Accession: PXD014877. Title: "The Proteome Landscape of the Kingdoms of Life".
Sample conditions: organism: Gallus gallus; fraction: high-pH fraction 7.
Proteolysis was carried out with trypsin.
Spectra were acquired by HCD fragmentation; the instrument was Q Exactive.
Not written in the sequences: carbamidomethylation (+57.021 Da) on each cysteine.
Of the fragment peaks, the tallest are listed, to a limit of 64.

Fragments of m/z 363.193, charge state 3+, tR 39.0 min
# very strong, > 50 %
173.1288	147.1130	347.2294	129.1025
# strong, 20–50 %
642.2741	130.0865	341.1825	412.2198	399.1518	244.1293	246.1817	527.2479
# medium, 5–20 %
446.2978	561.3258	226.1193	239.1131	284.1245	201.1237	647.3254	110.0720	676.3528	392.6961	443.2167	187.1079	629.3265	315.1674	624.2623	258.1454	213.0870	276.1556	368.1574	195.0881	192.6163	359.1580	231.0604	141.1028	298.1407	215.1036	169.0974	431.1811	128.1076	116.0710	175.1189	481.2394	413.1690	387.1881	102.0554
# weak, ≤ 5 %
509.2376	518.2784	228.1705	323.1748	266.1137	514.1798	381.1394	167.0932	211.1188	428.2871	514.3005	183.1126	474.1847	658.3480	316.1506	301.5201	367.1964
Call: KDPADDVTVK 0.99
Elemental formula: C46H78N12O18
Monoisotopic mass: 1086.5557 Da
Bonds covered: 8 of 9
Neutral mass: 1086.557 Da
What each peak is:
- y1-H2O, 129.1025
- y1-NH3, 130.0865
- int. PA-CO, 141.1028
- y1, 147.1130
- int. PA, 169.0974
- int. VT-CO, 173.1288
- int. VT-H2O, 183.1126
- int. DV-CO, 187.1079
- int. VT, 201.1237
- int. DP, 213.0870
- int. DV, 215.1036
- b2-H2O, 226.1193
- y2-H2O, 228.1705
- int. DD, 231.0604
- b2, 244.1293
- y2, 246.1817
- int. DPA, 284.1245
- int. DVT-H2O, 298.1407
- int. DVT, 316.1506
- b3-H2O, 323.1748
- b3, 341.1825
- y3, 347.2294
- int. DPAD, 399.1518
- b4, 412.2198
- y4-H2O, 428.2871
- int. DDVT, 431.1811
- y4, 446.2978
- b5-H2O, 509.2376
- b5, 527.2479
- y5, 561.3258
- b6-H2O, 624.2623
- b6, 642.2741
- y6-H2O, 658.3480
- y6, 676.3528